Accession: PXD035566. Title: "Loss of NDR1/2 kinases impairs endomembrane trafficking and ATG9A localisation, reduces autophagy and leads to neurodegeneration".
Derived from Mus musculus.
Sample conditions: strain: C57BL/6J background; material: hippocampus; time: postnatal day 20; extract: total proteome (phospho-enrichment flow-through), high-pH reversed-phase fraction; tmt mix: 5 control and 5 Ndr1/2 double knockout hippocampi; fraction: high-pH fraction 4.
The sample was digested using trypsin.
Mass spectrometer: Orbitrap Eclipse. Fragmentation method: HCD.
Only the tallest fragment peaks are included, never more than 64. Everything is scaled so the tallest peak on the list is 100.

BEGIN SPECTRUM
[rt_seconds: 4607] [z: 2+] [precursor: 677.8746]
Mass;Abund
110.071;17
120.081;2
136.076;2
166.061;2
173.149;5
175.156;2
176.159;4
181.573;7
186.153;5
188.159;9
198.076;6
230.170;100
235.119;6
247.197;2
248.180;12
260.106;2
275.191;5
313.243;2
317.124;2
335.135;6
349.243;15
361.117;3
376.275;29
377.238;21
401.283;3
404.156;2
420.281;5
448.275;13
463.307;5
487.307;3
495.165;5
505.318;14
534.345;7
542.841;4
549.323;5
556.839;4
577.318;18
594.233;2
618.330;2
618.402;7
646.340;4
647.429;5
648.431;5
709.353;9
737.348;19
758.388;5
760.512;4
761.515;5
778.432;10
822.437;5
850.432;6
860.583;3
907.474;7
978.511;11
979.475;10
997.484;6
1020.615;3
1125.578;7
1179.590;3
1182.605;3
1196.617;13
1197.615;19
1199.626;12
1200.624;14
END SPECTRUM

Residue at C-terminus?
Lysine (K)

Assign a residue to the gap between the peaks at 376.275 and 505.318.
They sit 129.043 apart, and that matches glutamate (E) (residue mass 129.043).

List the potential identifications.
(+229.16)-FAEC(+57.02)LEK(+229.16) (99%)

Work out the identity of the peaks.
230.170 = tag ion, 376.275 = y1, 377.238 = b1, 737.348 = b4, 577.318 = b3, 349.243 = a1, 505.318 = y2, 448.275 = b2, 978.511 = y6, 778.432 = y4, 979.475 = b6, 709.353 = a4, 907.474 = y5, 618.402 = y3, 850.432 = b5, 822.437 = a5, 549.323 = a3, 420.281 = a2, 361.117 = AEC(+57.02) internal, 487.307 = y2-H2O, 120.081 = immonium F

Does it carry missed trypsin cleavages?
None.